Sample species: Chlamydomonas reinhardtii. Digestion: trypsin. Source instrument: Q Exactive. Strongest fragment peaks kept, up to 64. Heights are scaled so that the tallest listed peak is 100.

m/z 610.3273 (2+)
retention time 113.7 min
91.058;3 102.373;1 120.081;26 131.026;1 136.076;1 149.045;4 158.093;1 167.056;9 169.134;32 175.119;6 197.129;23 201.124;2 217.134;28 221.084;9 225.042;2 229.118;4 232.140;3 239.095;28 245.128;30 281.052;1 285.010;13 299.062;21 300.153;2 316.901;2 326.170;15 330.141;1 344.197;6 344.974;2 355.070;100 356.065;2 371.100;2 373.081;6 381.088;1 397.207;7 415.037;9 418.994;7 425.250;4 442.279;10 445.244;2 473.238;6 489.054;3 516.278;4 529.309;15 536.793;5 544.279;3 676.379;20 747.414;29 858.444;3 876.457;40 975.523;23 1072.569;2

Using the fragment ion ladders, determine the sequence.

Precursor m/z 610.3273 at 2+ works out to 1218.640 Da neutral mass.

Take water plus a proton (19.018) as the start and read the y series from the C-terminus:
y1 175.119: +156.101 = R
y2 232.140: +57.021 = G
y4 442.279: +210.139 = maybe L/I + P; order not shown
y5 529.309: +87.030 = S
y6 676.379: +147.070 = F
y7 747.414: +71.035 = A
y8 876.457: +129.043 = E
y9 975.523: +99.066 = V
y10 1072.569: +97.046 = P
Mass difference, last y ion to MH+: 147.08 = F

The b-ion series, read from the N-terminus, with a start of 1.007 (one proton):
b2 245.128: +244.121 = maybe F + P, or L/I + M; order not shown
b3 344.197: +99.069 = V
b4 473.238: +129.041 = E
b5 544.279: +71.041 = A

Sequence with mass gaps: FPVEAFS<210.139>GR.

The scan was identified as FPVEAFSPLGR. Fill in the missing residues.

210.139 = PL (calculated 210.137)
The peptide's calculated mass is 1218.640 Da.

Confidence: 99%
Fragment annotation:
876.46: y8
169.13: int PV-CO
245.13: b2
747.41: y7
217.13: a2
120.08: imm F
975.52: y9
197.13: int PV
676.38: y6
529.31: y5
326.17: int PVE
442.28: y4
397.21: int PVEA
473.24: b4
344.20: b3
175.12: y1
536.79: y10 2+
229.12: int VE
516.28: a5
425.25: y4-NH3
858.44: y8-H2O
544.28: b5
232.14: y2
1072.57: y10
300.15: int VEA
201.12: int VE-CO
445.24: a4
158.09: y1-NH3